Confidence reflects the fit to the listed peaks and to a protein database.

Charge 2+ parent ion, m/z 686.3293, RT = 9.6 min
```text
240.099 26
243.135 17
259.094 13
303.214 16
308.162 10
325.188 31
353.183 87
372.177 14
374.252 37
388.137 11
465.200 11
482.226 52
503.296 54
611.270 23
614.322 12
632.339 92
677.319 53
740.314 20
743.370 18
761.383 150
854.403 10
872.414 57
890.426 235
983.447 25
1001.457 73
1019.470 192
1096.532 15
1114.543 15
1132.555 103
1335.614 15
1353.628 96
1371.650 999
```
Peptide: (-18.01)-EQLEEEEEAKR (more likely than not, 75%)
Neutral mass: 1370.644 Da
Ion assignments:
b2: 240.10
internal LE: 243.14
internal EE: 259.09
y2: 303.21
y5-NH3++: 308.16
a3: 325.19
b3: 353.18
internal LEE: 372.18
y3: 374.25
internal EEE: 388.14
b4-NH3: 465.20
b4: 482.23
y4: 503.30
b5: 611.27
y5: 632.34
precursor-H2O++: 677.32
b6: 740.31
y6-H2O: 743.37
y6: 761.38
y7-H2O: 872.41
y7: 890.43
y8-H2O: 1001.46
y8: 1019.47
y9-H2O: 1114.54
y9: 1132.56
precursor: 1371.65

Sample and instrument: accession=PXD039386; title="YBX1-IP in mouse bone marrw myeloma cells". The sample was taken from Mus musculus. Conditions of this sample: material: bone marrow myeloma cells; treatment: immunoprecipitation with anti-YBX1 antibody; extract: YBX1 immunoprecipitate, in-gel trypsin digest. Cleaved with trypsin. Spectra were acquired by CID fragmentation; the instrument was Q Exactive HF.